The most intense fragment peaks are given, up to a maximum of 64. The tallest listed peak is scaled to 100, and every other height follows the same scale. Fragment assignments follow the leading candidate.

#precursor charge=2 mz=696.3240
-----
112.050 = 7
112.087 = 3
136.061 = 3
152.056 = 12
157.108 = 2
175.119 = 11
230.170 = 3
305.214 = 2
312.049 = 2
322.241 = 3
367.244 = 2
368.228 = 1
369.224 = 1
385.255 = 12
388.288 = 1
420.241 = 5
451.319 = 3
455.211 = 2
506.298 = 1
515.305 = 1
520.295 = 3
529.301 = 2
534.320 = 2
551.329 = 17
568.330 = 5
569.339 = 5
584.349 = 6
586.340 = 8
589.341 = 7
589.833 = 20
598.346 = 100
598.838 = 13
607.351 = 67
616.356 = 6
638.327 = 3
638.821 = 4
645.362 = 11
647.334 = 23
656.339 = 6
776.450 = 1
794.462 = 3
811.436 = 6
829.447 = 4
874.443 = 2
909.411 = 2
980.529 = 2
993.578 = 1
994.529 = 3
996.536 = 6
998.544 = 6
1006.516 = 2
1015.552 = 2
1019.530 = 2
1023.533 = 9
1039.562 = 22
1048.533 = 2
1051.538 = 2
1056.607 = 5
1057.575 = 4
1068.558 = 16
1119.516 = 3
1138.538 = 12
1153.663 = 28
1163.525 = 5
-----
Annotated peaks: y1 +R 175.12, y3 +PL 385.26, b1 +[TMTpro]-D 420.24, y1-H2O 157.11, y3-H2O 367.24, y3-NH3 368.23, y5-H3PO4 551.33, y7-H3PO4 874.44, b3-H3PO4 645.36, b5-H3PO4 909.41, b5-H3PO4^2+ 455.21, precursor-H3PO4^2+ 647.33, imm. R-NH3 112.09, cleaved tag 305.21
Proposed peptide: [TMTpro]-DRS[Phospho]PS[Phospho]PLR (99%)
PTMs: a TMTpro tag on the N-terminus, phosphorylation on S3 and phosphorylation on S5; Molecular formula: C46[13C]7H93N15[15N]2O22P2; Matched intensity: 18%; From protein: Calcium-regulated heat stable protein 1 (Carhsp1, Q9CR86); Residues: 29-36; Organism: Mus musculus; Residues the ladder does not order: R2-S5, P6-L7

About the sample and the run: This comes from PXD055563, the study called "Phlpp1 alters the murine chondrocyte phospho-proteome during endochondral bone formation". Organism of origin: Mus musculus. Recorded for this sample: material: chondrocytes; extract: phosphopeptide enriched (Fe-NTA); fraction: 01. The protease here was trypsin. The instrument used was Orbitrap Fusion Lumos.